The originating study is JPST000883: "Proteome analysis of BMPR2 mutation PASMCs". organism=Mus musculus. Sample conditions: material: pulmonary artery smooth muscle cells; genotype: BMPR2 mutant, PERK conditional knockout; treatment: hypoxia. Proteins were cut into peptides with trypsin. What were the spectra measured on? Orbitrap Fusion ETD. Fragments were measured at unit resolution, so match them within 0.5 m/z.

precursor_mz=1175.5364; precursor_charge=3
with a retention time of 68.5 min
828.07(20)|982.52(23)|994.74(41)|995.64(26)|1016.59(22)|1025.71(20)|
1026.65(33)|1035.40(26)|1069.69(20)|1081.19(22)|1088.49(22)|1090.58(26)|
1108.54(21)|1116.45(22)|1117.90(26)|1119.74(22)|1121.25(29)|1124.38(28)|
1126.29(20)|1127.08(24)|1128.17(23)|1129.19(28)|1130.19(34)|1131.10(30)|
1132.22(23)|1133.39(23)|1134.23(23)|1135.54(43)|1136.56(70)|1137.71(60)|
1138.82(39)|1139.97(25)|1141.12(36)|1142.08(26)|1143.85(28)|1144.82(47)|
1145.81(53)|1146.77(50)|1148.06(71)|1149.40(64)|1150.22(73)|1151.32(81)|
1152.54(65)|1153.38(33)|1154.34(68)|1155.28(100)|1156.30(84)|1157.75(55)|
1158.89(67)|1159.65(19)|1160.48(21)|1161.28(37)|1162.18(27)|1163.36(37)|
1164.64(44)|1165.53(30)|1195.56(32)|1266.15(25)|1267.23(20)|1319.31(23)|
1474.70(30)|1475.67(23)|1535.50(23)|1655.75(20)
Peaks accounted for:
mz,ion
1035.40,y10
1136.56,y11 +T
982.52,y18^2
1090.58,y20^2 +ES
1319.31,y23^2 +RDW
1655.75,y29^2
1081.19,b18^2
1016.59,a9
1474.70,b12 or b26^2
Top candidate: SQLEAVFLRDWESPYSHDLDTSANSVGNAC[Carbamidomethyl]R - fairly confident
Monoisotopic mass: 3523.6063 Da; Share of listed intensity explained: 11%; Cleavages seen: 7 of 30; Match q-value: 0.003; Protein match: 5'-3' exonuclease PLD3 (Pld3, O35405); Protein positions: 456-486